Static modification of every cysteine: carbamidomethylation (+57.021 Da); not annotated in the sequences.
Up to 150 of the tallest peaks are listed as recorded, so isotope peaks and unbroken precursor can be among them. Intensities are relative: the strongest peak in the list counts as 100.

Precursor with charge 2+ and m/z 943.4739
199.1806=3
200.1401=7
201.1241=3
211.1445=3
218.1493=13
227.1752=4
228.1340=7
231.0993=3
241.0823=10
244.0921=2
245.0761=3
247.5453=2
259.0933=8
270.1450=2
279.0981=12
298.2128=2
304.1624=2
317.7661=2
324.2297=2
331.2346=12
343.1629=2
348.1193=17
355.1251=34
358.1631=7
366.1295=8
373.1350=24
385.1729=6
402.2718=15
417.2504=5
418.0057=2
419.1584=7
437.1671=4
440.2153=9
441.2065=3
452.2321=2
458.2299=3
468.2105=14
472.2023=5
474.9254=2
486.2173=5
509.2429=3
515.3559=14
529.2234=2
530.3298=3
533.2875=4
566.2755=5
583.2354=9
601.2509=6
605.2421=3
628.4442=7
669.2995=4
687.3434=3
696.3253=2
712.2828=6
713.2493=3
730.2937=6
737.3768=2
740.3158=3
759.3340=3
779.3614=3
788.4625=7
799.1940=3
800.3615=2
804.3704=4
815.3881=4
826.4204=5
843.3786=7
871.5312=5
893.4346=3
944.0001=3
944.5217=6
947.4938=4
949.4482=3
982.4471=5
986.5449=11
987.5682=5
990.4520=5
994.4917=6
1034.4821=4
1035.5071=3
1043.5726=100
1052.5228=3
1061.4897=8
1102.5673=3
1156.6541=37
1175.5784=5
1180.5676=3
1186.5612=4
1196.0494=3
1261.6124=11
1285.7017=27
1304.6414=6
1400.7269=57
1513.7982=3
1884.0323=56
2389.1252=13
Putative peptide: EENLDELGDNEILALAK (prob. 99%)
Monoisotopic mass: 1884.9317 Da
Mass error: +0.8 ppm
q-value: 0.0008
Protein: DNA-directed RNA polymerase subunit beta (rpoB, Q51561)
Location: 1173-1189
Species: Pseudomonas aeruginosa
Observed mass: 1884.933 Da
Explained peaks:
218.15	y2
331.23	y3
402.27	y4
515.36	y5
628.44	y6
871.53	y8
986.54	y9
1043.57	y10
1156.65	y11
1285.70	y12
1400.73	y13
1513.80	y14
259.09	b2
373.14	b3
486.22	b4
601.25	b5
730.29	b6
843.38	b7
200.14	y2-H2O
201.12	y2-NH3
241.08	b2-H2O
355.13	b3-H2O
468.21	b4-H2O
583.24	b5-H2O
712.28	b6-H2O
713.25	b6-NH3
231.10	a2
199.18	internal IL-CO
227.18	internal IL
228.13	internal NL
244.09	internal EN
245.08	internal DE
298.21	internal ILA
343.16	internal NLD
358.16	internal LDE
472.20	internal ENLD

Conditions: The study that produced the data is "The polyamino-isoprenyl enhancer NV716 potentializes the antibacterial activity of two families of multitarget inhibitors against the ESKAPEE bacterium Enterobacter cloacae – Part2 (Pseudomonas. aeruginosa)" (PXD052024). Sample organism: Pseudomonas aeruginosa BWHPSA046. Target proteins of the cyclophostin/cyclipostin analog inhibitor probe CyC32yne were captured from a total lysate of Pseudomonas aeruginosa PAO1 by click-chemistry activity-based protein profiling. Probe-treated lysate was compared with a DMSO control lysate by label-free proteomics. Experimental condition: strain: PAO1; material: total cell lysate; extract: streptavidin enrichment of desthiobiotin-clicked proteins. Enzymatic digestion was performed using trypsin. Mass spectrometer: Q Exactive Plus. These are deconvoluted peaks, so an ion of higher charge, the precursor included, can appear at its 1+ m/z.